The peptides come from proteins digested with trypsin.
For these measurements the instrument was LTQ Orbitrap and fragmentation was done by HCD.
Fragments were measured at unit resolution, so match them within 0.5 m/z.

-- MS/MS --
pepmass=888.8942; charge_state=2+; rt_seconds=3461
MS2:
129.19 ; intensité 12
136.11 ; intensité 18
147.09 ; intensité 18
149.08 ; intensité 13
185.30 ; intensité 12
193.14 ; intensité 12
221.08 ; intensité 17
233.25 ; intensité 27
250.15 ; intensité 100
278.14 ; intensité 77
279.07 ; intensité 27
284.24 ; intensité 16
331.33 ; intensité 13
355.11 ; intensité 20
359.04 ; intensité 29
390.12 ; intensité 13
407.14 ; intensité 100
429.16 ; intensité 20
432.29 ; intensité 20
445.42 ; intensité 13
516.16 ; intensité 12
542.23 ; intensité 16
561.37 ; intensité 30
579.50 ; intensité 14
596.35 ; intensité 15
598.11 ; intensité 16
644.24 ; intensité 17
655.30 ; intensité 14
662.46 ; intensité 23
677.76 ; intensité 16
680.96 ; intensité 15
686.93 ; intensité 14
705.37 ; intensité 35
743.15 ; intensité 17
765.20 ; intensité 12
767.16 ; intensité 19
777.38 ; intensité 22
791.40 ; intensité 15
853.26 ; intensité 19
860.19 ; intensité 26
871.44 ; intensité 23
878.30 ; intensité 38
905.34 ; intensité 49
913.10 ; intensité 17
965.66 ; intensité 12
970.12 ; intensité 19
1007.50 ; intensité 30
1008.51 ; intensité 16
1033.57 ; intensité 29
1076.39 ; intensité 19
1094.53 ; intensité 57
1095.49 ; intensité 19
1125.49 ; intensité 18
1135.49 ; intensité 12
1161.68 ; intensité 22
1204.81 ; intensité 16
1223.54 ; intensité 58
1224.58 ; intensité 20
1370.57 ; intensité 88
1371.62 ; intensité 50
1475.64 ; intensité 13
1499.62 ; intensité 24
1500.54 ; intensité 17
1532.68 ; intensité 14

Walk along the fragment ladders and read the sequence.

Precursor record: m/z 888.8942 | charge 2+ | neutral mass 1775.774 Da.

y ladder as read from the C-terminus, with water plus a proton (19.018) as the base:
y1 147.09: +128.07 = K/Q
y3 331.33: +184.24 = a gap that may be A + L/I, or P + S (this step gives no order)
y4 432.29: +100.96 = T
y5 561.37: +129.08 = E
y6 662.46: +101.09 = T
y7 777.38: +114.92 = D
y8 878.30: +100.92 = T
y9 1007.50: +129.20 = E
y10 1094.53: +87.03 = S
y11 1223.54: +129.01 = E
y12 1370.57: +147.03 = F
y13 1499.62: +129.05 = E
Between the last y ion and the whole peptide (MH+): 277.16 = a gap that may be N + Y (this step gives no order)

b-ion series, N-terminus onward, starting at 1.007 (a proton):
b2 278.14: +277.13 = a gap that may be N + Y (this step gives no order)
b3 407.14: +129.00 = E

What the steps support is [gap 277.13]EFESETDTET[gap 184.24](K/Q); they leave the rest open.

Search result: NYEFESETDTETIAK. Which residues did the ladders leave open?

277.13 = NY (calculated 277.106)
184.24 = IA (calculated 184.121)
Peptide mass: 1775.774 Da (calculated).

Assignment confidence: 99%
Peaks accounted for:
| m/z | ion |
|---|---|
| 250.15 | a2 |
| 407.14 | b3 |
| 1370.57 | y12 |
| 278.14 | b2 |
| 1223.54 | y11 |
| 1094.53 | y10 |
| 1371.62 | y12 isotope |
| 878.30 | y8 |
| 561.37 | y5 |
| 1007.50 | y9 |
| 1499.62 | y13 |
| 662.46 | y6 |
| 777.38 | y7 |
| 432.29 | y4 |
| 1224.58 | y11 isotope |
| 1095.49 | y10 isotope |
| 147.09 | y1 |
| 136.11 | Imm-Y |
| 1500.54 | y13 isotope |
| 1008.51 | y9 isotope |
| 655.30 | a5 |
| 390.12 | b3-NH3 |
| 331.33 | y3 |
| 129.19 | y1-H2O |